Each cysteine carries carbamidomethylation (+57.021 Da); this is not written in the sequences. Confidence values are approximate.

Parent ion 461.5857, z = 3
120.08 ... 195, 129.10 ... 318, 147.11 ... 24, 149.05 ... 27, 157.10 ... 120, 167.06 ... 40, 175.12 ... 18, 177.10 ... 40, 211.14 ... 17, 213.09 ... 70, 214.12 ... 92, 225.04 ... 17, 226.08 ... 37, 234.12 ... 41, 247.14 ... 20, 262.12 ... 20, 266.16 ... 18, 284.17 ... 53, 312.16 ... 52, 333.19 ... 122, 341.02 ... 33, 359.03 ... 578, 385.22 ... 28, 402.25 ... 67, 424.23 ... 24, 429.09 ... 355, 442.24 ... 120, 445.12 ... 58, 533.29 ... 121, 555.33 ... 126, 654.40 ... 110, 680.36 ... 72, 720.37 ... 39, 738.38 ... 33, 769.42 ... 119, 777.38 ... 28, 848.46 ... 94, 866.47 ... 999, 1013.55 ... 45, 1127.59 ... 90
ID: GVVGGFPDVLGTHK
Certainty: high
Next best: -
Mods: none
Formula: C63H99N17O18
Matched intensity: 61%
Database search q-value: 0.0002
Source protein: Sorting nexin (LOC113508528, A0A7E5X2K8)
Position in protein: 464-477
Taxon: Trichoplusia ni
Ions assigned: y1 at 147.11; y2 at 284.17; y3 at 385.22; y4 at 442.24; y5 at 555.33; y6 at 654.40; y7 at 769.42; y8 at 866.47; y9 at 1013.55; y11 at 1127.59; b2 at 157.10; y2-H2O at 266.16; y4-H2O at 424.23; y8-H2O at 848.46; a2 at 129.10; internal PD at 213.09; internal VGG at 214.12; internal GGF at 262.12; internal PDV at 312.16; imm(F) at 120.08

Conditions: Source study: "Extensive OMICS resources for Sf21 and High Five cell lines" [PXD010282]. Species in the dataset: Spodoptera frugiperda and Trichoplusia ni. Sample details: strain: High Five; material: cells; extract: tryptic peptides, high pH reversed-phase prefractionated; method: MaxQuant Andromeda peak list, HCD FTMS. Cleavage enzyme: trypsin. The software merged each recognised isotope cluster into one peak at charge 1.